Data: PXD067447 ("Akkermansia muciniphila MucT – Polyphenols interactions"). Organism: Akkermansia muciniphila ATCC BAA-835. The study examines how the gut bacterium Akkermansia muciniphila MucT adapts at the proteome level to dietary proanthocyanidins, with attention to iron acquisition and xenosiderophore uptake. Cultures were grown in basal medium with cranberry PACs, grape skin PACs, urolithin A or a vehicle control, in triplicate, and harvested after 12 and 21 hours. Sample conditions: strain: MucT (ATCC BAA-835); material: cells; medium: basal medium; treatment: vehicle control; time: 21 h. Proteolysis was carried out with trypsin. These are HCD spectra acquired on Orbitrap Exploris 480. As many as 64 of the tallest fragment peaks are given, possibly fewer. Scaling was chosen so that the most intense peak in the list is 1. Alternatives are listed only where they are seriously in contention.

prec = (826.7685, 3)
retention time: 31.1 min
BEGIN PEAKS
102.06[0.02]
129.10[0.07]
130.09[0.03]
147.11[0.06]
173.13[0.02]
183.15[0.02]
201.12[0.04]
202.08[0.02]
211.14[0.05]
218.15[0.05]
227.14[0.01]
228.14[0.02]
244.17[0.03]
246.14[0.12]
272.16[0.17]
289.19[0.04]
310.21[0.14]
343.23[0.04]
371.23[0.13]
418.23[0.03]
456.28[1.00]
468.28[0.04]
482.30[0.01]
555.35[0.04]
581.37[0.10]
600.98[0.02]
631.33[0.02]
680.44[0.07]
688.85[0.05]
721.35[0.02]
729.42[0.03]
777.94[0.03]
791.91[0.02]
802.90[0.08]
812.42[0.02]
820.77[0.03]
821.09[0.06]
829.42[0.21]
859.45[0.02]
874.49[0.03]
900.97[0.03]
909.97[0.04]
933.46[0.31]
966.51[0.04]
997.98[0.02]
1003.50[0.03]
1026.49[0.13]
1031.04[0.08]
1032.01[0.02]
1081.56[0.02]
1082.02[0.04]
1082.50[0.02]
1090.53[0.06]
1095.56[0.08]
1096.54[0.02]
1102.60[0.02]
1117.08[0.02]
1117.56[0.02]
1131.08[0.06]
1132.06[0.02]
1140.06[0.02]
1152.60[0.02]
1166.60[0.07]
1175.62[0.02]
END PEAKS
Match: STKRPGSDLRYDLDITLEEAAK
Match confidence: firm, 99%
Modifications: none; Calculated monoisotopic mass: 2477.2762 Da; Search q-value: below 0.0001; Source protein: Chaperone protein DnaJ (dnaJ, B2UL09); Position in protein: 122-143; Protein's organism: Akkermansia muciniphila; Precursor neutral mass: 2477.284 Da; Residues the ladder does not order: S1-K3, P5-D8, L9-Y11, L13-D14
What each peak is: 147.11 y1, 218.15 y2, 289.19 y3, 418.23 y4, 874.49 y8, 1102.60 y10, 1003.50 y18(2+), 1081.56 y19(2+), 829.42 b8, 631.33 b11(2+), 688.85 b12(2+), 802.90 b14(2+), 859.45 b15(2+), 909.97 b16(2+), 966.51 b17(2+), 1031.04 b18(2+), 1095.56 b19(2+), 1131.08 b20(2+), 1166.60 b21(2+), 129.10 y1-18, 130.09 y1-17, 201.12 y2-17, 272.16 y3-17, 900.97 b16-18(2+), 820.77 precursor-18(3+), 821.09 precursor-17(3+), 102.06 immonium E